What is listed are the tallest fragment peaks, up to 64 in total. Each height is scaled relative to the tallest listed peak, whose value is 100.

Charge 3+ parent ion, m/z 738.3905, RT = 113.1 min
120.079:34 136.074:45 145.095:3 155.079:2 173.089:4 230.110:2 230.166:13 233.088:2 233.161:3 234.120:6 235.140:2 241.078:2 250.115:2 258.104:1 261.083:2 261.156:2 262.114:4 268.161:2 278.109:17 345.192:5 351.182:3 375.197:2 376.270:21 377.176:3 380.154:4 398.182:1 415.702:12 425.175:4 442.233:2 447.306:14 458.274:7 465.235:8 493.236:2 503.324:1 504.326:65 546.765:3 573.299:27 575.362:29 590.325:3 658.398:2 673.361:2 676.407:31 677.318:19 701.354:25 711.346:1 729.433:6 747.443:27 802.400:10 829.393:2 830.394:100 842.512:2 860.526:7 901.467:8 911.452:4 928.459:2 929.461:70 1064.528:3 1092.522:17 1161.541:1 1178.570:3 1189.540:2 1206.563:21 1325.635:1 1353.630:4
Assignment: (+229.16)-DIN(+0.98)QEVYNFLATAGAK(+229.16) (confident)
Calculated mass: 2212.1781 Da; Error: -12.9 ppm; Explained intensity: 90%; Cleavages seen: 15 of 15; Protein match: Aconitate hydratase, mitochondrial (Aco2, Q99KI0); Measured neutral mass: 2212.150 Da
Peaks accounted for: 120.079 F immonium, 136.074 Y immonium, 145.095 int. AT-CO, 155.079 int. AT-H2O, 173.089 int. AT, 230.110 int. TAG, 230.166 tag ion, 233.161 int. FL-CO, 234.120 int. NF-CO, 250.115 int. YN-CO, 258.104 int. QE, 261.156 int. FL, 262.114 int. NF, 278.109 int. YN, 345.192 b_1, 375.197 int. NFL, 376.270 y_1, 377.176 int. VYN, 425.175 int. YNF, 447.306 y_2, 458.274 b_2, 504.326 y_3, 573.299 b_3, 575.362 y_4, 658.398 y_5-H2O, 673.361 a_4, 676.407 y_5, 701.354 b_4, 729.433 y_6-H2O, 747.443 y_6, 802.400 a_5, 830.394 b_5, 842.512 y_7-H2O, 860.526 y_7, 901.467 a_6, 911.452 b_6-H2O, 929.461 b_6, 1064.528 a_7, 1092.522 b_7, 1178.570 a_8, 1189.540 b_8-NH3, 1206.563 b_8, 1325.635 a_9, 1353.630 b_9

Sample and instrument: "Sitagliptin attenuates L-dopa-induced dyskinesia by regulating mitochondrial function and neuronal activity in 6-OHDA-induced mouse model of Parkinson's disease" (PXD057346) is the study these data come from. Species of origin: Mus musculus. Conditions of this sample: run type: fraction series; material: striatum; mixed conditions: vehicle + L-dopa and sitagliptin + L-dopa; fraction: fraction 07. Proteolysis was carried out with trypsin. Peptides were fragmented with HCD and the spectra were recorded on Orbitrap Exploris 240.